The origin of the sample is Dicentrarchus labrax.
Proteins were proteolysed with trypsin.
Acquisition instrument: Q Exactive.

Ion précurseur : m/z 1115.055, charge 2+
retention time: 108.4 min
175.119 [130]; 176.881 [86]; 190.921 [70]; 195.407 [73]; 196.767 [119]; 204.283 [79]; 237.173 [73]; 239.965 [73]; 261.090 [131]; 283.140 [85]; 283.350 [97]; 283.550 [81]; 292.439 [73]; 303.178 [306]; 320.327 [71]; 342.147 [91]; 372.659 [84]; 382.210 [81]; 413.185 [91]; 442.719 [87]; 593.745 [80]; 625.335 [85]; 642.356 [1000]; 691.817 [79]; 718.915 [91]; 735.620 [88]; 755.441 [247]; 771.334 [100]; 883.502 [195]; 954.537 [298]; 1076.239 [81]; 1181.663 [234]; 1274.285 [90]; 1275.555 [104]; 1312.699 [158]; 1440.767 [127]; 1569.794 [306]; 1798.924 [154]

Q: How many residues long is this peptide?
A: 19 amino acid residues.

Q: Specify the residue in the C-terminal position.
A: R = arginine.

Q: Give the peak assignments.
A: 175.119 = y1 +R | 303.178 = y2 +Q | 642.356 = y5 +PLE | 755.441 = y6 +L | 883.502 = y7 +Q | 954.537 = y8 +A | 1181.663 = y10 +NL | 1312.699 = y11 +M | 1440.767 = y12 +Q | 1569.794 = y13 +E | 1798.924 = y15 +TQ | 261.090 = b2 +EM | 625.335 = y5-NH3 | 342.147 = b3-H2O | 413.185 = b4-H2O | 771.334 = b7-H2O

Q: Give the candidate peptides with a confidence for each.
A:
- EMVATQEQMNLAQLPLEQR (confidence 0.99)

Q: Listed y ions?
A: y1, y2, y5, y6, y7, y8, y10, y11, y12, y13 and y15.

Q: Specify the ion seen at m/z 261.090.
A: The ion b2 accounts for m/z 261.090: the first 2 residues (EM), charge 1+.

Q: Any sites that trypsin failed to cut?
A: The peptide contains none.